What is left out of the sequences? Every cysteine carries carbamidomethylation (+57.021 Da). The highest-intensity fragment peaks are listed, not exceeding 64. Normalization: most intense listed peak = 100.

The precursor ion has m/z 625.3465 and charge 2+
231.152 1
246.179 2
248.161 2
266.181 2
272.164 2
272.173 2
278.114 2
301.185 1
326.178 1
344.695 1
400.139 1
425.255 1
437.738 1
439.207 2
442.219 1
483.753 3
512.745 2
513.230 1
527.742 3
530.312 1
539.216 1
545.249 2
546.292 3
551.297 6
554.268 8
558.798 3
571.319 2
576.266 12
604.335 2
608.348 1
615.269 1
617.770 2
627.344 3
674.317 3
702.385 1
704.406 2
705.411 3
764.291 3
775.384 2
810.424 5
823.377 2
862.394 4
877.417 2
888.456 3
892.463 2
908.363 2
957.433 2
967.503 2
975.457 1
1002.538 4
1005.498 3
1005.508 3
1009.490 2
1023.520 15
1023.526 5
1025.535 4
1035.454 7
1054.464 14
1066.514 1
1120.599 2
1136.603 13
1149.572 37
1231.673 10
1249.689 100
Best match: LLGFDDRGKTK
Probability: 0.90
Not ruled out: none in contention
Modifications: none; Chemical formula: C55H92N16O17; Precursor error: -3.3 ppm; Explained intensity: 42%; Bond coverage: 5 of 10; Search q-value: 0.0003; From protein: Polyribonucleotide nucleotidyltransferase (pnp, B8GWZ0); Protein's organism: Caulobacter vibrioides
Fragment annotation: 248.161 [y2] | 704.406 [y6] | 483.753 [y8 2+] | 1023.520 [y9] | 1136.603 [y10] | 546.292 [b5] | 1002.538 [b9] | 1005.508 [y9-H2O] | 1249.689 [precursor]

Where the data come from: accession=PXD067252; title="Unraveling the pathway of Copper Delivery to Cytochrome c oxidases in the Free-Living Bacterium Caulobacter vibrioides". Organism: Caulobacter vibrioides NA1000. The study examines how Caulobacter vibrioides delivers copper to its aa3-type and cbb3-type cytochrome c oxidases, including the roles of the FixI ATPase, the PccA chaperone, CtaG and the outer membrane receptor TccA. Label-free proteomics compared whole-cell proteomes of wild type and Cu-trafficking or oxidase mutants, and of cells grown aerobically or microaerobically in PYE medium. Experimental condition: strain: NA1000; material: whole cells. The proteins were cleaved with trypsin. Instrument used: timsTOF Pro.